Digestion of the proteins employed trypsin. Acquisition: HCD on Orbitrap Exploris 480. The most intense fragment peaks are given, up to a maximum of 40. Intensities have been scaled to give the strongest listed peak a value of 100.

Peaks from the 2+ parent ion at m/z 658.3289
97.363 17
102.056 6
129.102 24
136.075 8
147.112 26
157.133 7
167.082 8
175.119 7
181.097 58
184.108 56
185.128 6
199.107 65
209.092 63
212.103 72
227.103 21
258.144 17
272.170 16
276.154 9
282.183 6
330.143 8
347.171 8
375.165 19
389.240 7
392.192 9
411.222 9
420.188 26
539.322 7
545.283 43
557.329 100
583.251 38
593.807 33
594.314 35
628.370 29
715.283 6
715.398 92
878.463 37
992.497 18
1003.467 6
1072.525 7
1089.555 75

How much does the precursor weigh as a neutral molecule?
It comes to 1314.643 Da, via (m/z − 1.00728) × 2.

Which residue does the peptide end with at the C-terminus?
Lysine, symbol K.

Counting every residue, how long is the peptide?
The peptide has 12 residues.

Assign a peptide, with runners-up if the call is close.
EPPNYSAPALEK
Confidence: confident, 99%
Competing matches: nothing close

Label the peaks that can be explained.
- 102.056: a1
- 129.102: y1-H2O
- 136.075: immonium Y
- 147.112: y1
- 157.133: int AL-CO
- 184.108: int PN-CO
- 185.128: int AL
- 199.107: a2
- 209.092: b2-H2O
- 212.103: int PN
- 227.103: b2
- 258.144: y2-H2O
- 276.154: y2
- 282.183: int PAL
- 375.165: int PNY
- 389.240: y3
- 411.222: int PALE
- 420.188: b4-H2O
- 539.322: y5-H2O
- 545.283: y10 2+
- 557.329: y5
- 583.251: b5-H2O
- 593.807: y11 2+
- 594.314: y11 2+ 13C
- 628.370: y6
- 715.398: y7
- 878.463: y8
- 992.497: y9
- 1072.525: y10-NH3
- 1089.555: y10

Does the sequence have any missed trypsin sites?
Missed sites: 0.

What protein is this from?
Regulatory protein, IclR (Pden_0188, A1AYG0), residues 24 to 35.